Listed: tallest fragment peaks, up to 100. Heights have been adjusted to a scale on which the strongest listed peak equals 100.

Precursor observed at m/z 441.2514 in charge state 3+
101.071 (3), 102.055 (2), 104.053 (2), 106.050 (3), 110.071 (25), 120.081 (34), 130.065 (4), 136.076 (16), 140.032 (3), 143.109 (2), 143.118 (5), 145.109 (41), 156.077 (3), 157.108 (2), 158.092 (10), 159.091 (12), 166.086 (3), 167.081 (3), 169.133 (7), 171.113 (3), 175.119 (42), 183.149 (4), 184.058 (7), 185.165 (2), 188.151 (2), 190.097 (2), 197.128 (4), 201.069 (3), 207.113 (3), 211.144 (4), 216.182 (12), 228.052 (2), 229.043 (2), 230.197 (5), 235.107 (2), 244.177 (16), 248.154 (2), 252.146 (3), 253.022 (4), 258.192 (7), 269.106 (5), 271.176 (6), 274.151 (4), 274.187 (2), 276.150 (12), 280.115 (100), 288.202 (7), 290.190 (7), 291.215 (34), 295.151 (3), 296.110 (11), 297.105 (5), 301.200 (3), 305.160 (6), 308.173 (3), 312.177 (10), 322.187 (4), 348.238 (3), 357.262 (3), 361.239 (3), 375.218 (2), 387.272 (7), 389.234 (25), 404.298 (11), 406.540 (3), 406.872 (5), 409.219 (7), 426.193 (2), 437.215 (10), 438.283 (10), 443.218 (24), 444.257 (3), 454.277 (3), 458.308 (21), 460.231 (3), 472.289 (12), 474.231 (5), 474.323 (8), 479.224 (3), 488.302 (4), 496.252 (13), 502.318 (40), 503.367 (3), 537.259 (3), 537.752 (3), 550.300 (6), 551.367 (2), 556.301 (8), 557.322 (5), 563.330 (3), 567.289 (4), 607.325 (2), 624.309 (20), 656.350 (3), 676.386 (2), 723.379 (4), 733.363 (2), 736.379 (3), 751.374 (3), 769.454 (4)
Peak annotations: y1 = 175.119, y2 = 322.187, y3 = 409.219, y4 = 496.252, y5 = 567.289, y6 = 624.309, y7 = 723.379, y8+++ = 274.151, b1 = 276.150, b2 = 389.234, b3 = 502.318, y1-H2O = 157.108, y1-NH3 = 158.092, y2-NH3 = 305.160, y4-NH3 = 479.224, a1 = 248.154, a2 = 361.239, a3 = 474.323, Imm-M = 104.053, Imm-F = 120.081, tag ion = 145.109
Assignment: [+144.1021]-MILPVGASSFR (0.99)
Calculated mass: 1320.7346 Da
Precursor error: -1.7 ppm
Matched intensity: 34%
Bonds covered: 10 of 10
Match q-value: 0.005
Peptide ends: one end was not made by the enzyme
Residues the ladder does not order: none

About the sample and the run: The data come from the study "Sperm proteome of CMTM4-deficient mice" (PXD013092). organism=Mus musculus. The sample: material: sperm; itraq mix: Cmtm4 knockout and wild type. Protease: trypsin. The data come from Q Exactive.